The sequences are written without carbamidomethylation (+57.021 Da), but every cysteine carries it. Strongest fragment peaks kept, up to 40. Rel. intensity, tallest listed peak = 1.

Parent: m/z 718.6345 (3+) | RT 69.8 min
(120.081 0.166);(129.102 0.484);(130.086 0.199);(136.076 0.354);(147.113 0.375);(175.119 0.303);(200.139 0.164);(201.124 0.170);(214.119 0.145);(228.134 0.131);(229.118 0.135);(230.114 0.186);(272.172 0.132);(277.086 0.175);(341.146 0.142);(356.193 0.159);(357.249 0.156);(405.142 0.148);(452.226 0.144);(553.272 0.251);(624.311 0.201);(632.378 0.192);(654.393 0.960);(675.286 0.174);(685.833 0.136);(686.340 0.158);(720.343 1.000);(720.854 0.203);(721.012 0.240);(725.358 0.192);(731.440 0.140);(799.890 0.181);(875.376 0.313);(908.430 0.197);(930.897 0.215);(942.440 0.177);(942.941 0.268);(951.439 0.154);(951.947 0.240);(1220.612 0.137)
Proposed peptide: M(+15.99)EQPFYHDDSYTATGYGR
Certainty: 0.90
Modified residues: oxidation on M1 | Elemental formula: C94H128N24O33S | Calculated monoisotopic mass: 2152.8796 Da | Precursor error: +0.9 ppm | Share of listed intensity explained: 29% | Bond coverage: 7 of 17 | Organism: Homo sapiens | Observed mass: 2152.882 Da | Order not fixed by the main ion series: M1-E2, P4-Y11, G15-G17
Annotated peaks:
136.076,imm. Y
875.376,y15^2+
175.119,y1
553.272,y5
930.897,y16-NH3^2+
624.311,y6
725.358,y7
230.114,int ATG
277.086,b2
120.081,imm. F
405.142,b3
452.226,y4
341.146,b3-CH4SO

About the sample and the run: Taxonomy: Homo sapiens. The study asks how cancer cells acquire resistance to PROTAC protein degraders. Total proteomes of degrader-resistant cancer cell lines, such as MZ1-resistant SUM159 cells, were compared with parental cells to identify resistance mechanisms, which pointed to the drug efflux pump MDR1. Conditions of this sample: strain: SUM159; material: cancer cells; resistance: MZ1-resistant; extract: total proteome. enzyme=trypsin. The fragmentation method was HCD.